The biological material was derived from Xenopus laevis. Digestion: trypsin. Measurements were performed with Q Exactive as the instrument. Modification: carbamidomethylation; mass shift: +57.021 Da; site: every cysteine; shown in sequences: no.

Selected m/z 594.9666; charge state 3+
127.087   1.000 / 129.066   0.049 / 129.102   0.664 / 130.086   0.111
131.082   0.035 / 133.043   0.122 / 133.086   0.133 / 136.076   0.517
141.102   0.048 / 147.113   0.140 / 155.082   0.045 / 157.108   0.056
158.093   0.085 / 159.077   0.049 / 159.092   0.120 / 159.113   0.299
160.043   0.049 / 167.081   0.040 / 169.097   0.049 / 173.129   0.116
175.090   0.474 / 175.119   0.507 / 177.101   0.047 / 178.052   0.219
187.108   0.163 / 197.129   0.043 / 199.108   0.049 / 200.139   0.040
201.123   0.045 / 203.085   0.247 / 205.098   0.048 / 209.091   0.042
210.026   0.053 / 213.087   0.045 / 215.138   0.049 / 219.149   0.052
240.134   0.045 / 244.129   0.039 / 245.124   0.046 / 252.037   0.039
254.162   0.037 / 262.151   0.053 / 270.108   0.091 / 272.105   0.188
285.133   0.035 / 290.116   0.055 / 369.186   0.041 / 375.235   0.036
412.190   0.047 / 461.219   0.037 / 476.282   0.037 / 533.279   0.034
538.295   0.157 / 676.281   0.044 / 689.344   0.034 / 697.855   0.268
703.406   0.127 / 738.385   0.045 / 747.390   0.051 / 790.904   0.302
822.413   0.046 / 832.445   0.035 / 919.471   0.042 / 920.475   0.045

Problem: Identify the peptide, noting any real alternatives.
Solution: AMSVGFDRSELNTLSR
Chance of being right: 0.99

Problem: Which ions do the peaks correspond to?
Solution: 175.119 -> y1, 262.151 -> y2, 375.235 -> y3, 476.282 -> y4, 703.406 -> y6, 832.445 -> y7, 538.295 -> y9 2+, 697.855 -> y12 2+, 747.390 -> y13 2+, 790.904 -> y14 2+, 203.085 -> b2, 290.116 -> b3, 157.108 -> y1-H2O, 158.093 -> y1-NH3, 245.124 -> y2-NH3, 689.344 -> y12-NH3 2+, 738.385 -> y13-H2O 2+, 272.105 -> b3-H2O, 175.090 -> a2, 244.129 -> internal SVG

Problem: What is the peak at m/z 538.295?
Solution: Ion: y9 2+. m/z: 538.295. Corresponds to the last 9 residues (RSELNTLSR), charge 2+.